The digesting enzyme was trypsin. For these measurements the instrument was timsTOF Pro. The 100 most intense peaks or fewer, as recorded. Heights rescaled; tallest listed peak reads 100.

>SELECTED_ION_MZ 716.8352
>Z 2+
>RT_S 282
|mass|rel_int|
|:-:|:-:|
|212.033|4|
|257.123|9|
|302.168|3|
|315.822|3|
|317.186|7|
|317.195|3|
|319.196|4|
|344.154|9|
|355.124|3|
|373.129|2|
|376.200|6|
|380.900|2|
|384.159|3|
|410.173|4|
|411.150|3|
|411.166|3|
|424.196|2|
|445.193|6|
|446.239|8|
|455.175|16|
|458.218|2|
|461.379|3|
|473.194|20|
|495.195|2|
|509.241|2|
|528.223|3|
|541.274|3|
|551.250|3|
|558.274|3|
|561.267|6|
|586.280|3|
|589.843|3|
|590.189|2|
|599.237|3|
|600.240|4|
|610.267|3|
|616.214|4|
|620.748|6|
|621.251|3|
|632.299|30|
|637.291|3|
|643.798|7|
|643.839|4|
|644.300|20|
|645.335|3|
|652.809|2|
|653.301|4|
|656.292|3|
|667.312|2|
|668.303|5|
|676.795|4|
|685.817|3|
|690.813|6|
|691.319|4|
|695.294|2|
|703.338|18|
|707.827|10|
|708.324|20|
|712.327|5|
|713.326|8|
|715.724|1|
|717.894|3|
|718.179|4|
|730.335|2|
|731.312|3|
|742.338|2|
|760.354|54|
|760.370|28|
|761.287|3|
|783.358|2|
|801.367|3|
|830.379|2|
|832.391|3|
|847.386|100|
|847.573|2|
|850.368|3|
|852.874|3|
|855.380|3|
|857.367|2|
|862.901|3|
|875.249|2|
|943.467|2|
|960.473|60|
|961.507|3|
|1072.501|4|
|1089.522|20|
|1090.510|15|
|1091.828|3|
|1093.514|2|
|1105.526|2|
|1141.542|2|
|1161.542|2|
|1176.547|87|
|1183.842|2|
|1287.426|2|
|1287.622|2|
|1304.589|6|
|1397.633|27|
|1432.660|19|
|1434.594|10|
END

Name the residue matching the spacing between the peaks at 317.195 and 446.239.
Between the peaks lies a gap of 129.044, matching glutamate (E), for which the residue mass is 129.043.

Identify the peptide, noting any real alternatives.
1. (+57.02)-AQSELSGAADEAAR 85%

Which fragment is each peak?
257.123 b2
317.195 y3
344.154 b3
424.196 y9(2+)
446.239 y4
473.194 b4
561.267 y5
586.280 b5
632.299 y6
643.798 y13-H2O(2+)
644.300 y13-NH3(2+)
652.809 y13(2+)
656.292 b6-NH3
703.338 y7
707.827 p-H2O(2+)
708.324 p-NH3(2+)
712.327 b7-H2O
730.335 b7
742.338 y8-H2O
760.354 y8
783.358 b8-H2O
801.367 b8
830.379 y9-NH3
847.386 y9
855.380 b9-NH3
960.473 y10
1072.501 y11-NH3
1089.522 y11
1176.547 y12
1304.589 y13
1432.660 p

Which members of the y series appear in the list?
y3, y4, y5, y6, y7, y8, y9, y10, y11, y12 and y13.